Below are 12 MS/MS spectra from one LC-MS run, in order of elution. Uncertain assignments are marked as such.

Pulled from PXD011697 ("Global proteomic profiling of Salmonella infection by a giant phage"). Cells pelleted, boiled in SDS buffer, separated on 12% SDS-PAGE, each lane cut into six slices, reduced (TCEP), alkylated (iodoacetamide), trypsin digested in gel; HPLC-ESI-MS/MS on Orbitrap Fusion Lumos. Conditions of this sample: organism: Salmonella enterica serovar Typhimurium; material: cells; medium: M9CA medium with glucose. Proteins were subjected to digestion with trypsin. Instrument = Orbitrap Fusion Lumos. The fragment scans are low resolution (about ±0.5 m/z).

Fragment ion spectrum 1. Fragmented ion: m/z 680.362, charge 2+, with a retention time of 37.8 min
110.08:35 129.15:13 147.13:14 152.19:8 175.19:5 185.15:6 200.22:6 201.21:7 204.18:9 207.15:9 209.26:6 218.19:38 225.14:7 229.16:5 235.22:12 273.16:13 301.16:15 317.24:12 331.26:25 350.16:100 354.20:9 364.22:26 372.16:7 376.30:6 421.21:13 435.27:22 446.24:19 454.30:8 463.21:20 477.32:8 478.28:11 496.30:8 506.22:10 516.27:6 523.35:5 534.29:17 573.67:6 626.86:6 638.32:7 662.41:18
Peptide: unknown

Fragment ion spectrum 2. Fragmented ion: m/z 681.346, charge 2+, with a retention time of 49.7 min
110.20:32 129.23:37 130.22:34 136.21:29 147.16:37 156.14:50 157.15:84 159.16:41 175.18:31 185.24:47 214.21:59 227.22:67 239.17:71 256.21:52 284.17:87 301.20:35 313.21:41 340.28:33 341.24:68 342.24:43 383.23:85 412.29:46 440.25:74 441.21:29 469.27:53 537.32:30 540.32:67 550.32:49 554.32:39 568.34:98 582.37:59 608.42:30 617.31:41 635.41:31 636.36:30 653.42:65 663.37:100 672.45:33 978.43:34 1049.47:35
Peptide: not identified

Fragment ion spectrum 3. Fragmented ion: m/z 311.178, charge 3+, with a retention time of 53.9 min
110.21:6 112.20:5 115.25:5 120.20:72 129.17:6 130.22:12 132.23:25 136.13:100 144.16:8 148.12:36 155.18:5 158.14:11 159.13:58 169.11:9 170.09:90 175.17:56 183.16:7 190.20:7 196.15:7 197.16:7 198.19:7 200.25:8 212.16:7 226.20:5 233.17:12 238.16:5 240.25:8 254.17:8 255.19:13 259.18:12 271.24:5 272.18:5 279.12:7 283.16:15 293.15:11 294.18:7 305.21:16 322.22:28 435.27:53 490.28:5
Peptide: no reliable match

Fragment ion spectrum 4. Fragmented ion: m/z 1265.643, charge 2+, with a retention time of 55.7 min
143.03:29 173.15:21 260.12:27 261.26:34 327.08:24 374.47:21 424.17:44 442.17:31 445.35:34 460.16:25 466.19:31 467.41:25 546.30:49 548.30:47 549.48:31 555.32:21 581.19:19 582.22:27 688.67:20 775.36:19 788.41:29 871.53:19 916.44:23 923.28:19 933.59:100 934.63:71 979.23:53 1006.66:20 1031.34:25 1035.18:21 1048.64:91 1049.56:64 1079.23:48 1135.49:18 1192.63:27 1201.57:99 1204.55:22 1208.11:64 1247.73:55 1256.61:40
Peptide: no confident match

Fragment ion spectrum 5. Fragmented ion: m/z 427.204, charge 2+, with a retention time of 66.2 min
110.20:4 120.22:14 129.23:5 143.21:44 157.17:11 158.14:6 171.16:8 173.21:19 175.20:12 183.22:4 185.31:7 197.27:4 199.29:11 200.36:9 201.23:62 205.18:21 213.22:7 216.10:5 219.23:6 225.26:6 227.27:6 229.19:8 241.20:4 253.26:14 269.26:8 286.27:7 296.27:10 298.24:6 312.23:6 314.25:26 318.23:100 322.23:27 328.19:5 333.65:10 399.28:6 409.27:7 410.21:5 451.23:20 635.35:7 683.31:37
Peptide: not identified

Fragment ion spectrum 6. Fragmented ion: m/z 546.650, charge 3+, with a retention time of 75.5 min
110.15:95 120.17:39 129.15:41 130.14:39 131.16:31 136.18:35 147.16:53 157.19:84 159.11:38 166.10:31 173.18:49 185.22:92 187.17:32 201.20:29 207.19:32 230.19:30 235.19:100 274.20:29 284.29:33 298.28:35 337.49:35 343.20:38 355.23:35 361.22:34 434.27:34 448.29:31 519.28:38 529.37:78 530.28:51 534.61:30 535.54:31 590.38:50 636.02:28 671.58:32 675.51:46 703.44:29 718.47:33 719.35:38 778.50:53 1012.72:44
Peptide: no confident match

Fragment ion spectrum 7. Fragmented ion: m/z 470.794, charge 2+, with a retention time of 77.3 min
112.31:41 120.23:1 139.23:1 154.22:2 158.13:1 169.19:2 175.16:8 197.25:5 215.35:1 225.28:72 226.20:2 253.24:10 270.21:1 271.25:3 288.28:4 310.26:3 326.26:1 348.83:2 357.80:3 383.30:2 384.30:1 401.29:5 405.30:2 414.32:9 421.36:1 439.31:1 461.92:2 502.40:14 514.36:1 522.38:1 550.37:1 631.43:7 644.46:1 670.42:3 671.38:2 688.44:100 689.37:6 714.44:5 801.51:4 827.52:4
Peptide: [-17.0265]-QLTTLLLR, probability 0.90
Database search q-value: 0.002
Peak labels:
- 112.31: b1
- 175.16: y1
- 197.25: a2
- 225.28: b2
- 271.25: y2-NH3
- 288.28: y2
- 383.30: y3-H2O
- 401.29: y3

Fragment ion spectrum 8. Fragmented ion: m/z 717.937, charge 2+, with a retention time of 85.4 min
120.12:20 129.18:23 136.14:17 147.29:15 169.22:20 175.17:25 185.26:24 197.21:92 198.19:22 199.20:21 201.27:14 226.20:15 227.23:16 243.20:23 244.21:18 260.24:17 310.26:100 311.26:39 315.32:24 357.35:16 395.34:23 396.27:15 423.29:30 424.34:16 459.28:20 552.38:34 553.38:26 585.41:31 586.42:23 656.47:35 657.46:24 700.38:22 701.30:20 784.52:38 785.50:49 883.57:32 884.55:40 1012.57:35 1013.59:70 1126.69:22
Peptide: no peptide assigned

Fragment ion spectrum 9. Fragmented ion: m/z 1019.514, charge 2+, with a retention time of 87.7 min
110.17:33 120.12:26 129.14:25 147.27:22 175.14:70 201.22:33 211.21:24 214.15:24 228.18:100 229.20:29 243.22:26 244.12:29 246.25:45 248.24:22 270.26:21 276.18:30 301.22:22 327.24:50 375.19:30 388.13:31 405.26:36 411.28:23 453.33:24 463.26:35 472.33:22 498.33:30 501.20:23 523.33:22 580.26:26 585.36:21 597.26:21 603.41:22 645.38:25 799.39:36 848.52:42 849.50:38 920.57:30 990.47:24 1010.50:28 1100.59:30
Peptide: not identified

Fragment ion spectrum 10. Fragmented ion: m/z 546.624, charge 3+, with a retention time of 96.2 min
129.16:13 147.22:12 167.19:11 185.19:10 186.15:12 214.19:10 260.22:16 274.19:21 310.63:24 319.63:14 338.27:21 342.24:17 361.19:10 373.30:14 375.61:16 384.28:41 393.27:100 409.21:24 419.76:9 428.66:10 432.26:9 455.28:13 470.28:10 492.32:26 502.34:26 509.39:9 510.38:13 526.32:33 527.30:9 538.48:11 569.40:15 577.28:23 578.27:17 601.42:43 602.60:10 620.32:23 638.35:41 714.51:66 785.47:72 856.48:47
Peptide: SPQAVTRMINFFAR, probability 0.40; alternatively something unlisted, probability 0.60
Peak labels:
- 185.19: b2
- 384.28: b4
- 393.27: y3
- 455.28: a5
- 569.40: y9-H2O 2+

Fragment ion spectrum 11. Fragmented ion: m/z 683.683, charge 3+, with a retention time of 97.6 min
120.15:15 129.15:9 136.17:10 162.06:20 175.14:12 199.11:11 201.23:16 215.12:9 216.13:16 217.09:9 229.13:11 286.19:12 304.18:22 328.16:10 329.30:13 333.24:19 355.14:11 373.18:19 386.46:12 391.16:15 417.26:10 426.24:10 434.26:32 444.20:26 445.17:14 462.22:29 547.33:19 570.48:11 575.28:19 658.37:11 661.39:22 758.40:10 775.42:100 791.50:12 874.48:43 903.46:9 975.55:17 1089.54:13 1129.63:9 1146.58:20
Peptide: no reliable match

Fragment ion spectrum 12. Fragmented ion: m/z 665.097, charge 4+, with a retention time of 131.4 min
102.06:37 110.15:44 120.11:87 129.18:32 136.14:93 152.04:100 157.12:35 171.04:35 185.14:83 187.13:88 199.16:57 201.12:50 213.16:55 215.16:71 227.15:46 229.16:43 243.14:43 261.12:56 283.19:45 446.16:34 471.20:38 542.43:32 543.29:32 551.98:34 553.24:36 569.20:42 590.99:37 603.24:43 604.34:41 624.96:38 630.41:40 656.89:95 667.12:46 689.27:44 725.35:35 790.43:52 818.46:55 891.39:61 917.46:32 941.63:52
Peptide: not identified